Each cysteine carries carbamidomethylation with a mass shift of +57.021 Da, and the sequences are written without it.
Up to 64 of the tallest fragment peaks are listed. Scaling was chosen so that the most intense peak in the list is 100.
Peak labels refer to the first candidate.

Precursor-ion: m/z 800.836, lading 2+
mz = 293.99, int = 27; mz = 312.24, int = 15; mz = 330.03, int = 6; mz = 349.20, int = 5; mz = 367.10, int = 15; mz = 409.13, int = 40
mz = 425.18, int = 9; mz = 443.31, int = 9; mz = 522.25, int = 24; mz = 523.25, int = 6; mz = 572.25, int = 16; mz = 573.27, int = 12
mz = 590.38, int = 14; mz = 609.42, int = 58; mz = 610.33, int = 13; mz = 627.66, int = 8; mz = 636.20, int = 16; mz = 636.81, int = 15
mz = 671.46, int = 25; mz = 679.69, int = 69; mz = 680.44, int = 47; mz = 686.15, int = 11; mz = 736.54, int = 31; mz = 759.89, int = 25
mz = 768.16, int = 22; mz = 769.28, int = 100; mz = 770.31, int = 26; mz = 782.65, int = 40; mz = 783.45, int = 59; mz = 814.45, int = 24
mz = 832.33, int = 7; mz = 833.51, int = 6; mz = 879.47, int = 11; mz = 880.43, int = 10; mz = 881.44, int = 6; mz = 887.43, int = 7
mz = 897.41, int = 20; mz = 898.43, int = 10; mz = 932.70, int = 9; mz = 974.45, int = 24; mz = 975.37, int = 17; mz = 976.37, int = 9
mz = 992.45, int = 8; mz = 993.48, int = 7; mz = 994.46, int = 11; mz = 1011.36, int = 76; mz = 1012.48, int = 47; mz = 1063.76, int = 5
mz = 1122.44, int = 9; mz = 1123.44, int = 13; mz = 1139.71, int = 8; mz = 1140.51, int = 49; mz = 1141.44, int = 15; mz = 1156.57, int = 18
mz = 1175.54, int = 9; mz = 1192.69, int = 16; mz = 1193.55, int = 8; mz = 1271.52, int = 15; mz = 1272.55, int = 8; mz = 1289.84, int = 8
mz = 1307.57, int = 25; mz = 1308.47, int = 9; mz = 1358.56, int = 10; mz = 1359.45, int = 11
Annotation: y(2) = 293.99 | b(3)-H2O = 312.24 | b(3) = 330.03 | y(3) = 409.13 | b(4)-H2O = 443.31 | y(4) = 522.25 | y(4) iso1 = 523.25 | b(5)-H2O = 572.25 | b(5) = 590.38 | y(5) = 609.42 | y(5) iso1 = 610.33 | y(10)++ = 636.20 | y(11)++ = 679.69 | b(6)-H2O = 686.15 | y(12)++ = 736.54 | y(6) = 769.28 | y(6) iso1 = 770.31 | b(7)-H2O = 814.45 | b(7) = 832.33 | y(7) = 897.41 | y(7) iso1 = 898.43 | b(8)-H2O = 974.45 | b(8) = 992.45 | y(8)-NH3 = 994.46 | y(8) = 1011.36 | y(8) iso1 = 1012.48 | y(9)-H2O = 1122.44 | y(9)-NH3 = 1123.44 | y(9) = 1140.51 | y(9) iso1 = 1141.44 | b(10)-NH3 = 1175.54 | y(10) = 1271.52 | y(10) iso1 = 1272.55 | b(11) = 1307.57 | b(11) iso1 = 1308.47 | y(11) = 1358.56
Best candidate: ELSMENQCSLDM[+15.9949]K, confident, 99%
Mods: oxidation on M12
Elemental formula: C62H105N17O26S3
Calculated mass: 1599.6579 Da
Matched intensity: 66%
Bond coverage: 11 of 12
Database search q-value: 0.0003
Protein: Roquin-1 (RC3H1, Q5TC82)
Neutral mass: 1599.657 Da

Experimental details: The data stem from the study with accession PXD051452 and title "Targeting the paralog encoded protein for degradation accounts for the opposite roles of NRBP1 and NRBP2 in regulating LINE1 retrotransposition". Species sampled: Homo sapiens. Conditions of this sample: strain: MCF-7; material: cells; extract: immunoprecipitate, in-gel trypsin digest. The digest was prepared with trypsin. Fragment m/z values are accurate only to about 0.5.